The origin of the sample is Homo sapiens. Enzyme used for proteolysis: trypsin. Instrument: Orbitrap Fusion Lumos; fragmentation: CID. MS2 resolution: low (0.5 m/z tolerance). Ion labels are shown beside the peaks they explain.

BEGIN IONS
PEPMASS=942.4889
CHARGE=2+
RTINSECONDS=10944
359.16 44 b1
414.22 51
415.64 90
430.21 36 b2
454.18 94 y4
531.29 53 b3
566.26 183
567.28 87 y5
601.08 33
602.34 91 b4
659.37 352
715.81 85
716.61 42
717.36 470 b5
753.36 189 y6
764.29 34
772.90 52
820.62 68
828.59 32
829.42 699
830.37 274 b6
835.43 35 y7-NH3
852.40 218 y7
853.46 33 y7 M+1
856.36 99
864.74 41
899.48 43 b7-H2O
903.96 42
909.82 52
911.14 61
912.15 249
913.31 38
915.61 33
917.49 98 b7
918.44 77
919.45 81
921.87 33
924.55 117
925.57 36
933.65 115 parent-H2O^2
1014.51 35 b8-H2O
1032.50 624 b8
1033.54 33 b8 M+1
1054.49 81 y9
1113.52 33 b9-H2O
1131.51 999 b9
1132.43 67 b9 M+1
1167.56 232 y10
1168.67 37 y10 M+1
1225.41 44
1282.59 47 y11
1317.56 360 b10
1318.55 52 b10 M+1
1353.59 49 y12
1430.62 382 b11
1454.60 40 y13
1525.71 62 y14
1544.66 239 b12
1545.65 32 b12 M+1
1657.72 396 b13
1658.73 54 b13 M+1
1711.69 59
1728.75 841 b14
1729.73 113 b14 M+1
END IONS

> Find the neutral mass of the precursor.
From (m/z − 1.00728) × 2 we get 1882.963 Da.

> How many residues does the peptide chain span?
Residues: 15.

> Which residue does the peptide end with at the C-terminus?
H, that is, histidine.

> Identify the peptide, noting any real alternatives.
  [+229.1629]-EATADISDVWLNLAH: 99%

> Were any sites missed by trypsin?
Missed sites: 0.

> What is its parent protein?
RNA polymerase-associated protein CTR9 homolog (CTR9, Q6PD62), residues 675 to 689.

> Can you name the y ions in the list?
y4, y5, y6, y7, y9, y10, y11, y12, y13 and y14.